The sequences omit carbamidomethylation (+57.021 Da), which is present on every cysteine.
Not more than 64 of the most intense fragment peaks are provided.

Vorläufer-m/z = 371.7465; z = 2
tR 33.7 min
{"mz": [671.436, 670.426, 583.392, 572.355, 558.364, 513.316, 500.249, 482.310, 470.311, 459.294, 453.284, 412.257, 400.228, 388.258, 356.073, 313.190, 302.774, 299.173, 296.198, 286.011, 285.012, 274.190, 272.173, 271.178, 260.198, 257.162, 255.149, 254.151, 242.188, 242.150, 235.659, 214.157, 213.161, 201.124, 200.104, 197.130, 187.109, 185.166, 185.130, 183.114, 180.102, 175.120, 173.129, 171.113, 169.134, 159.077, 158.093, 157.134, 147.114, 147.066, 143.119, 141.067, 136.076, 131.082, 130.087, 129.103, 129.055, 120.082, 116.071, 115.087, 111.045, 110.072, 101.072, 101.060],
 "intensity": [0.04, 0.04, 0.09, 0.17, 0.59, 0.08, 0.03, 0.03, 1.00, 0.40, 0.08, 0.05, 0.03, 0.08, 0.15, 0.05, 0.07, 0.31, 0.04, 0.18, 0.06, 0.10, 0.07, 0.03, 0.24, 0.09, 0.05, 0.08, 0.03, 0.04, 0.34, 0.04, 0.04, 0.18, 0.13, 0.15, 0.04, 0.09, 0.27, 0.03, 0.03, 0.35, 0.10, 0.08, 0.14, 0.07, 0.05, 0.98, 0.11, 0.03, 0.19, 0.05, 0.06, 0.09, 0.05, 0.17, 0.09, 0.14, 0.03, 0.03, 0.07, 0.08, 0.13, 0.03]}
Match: ALVAQLK
Match confidence: 99%
Modifications: none
Molecular formula: C34H63N9O9
Share of listed intensity explained: 39%
Order taken from the database: A1-L2
Fragment ions: 147.114: y1+; 260.198: y2+; 388.258: y3+; 459.294: y4+; 558.364: y5+; 185.130: b2+; 129.103: y1-H2O+; 130.087: y1-NH3+; 242.188: y2-H2O+; 157.134: a2+; 299.173: int(VAQ); 313.190: int(AQL); 412.257: int(LVAQ); 101.072: immonium Q

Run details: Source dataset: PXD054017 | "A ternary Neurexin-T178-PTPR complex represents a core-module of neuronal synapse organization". Species in the dataset: Mus musculus and Rattus norvegicus. Digested with trypsin. Which fragmentation method? HCD.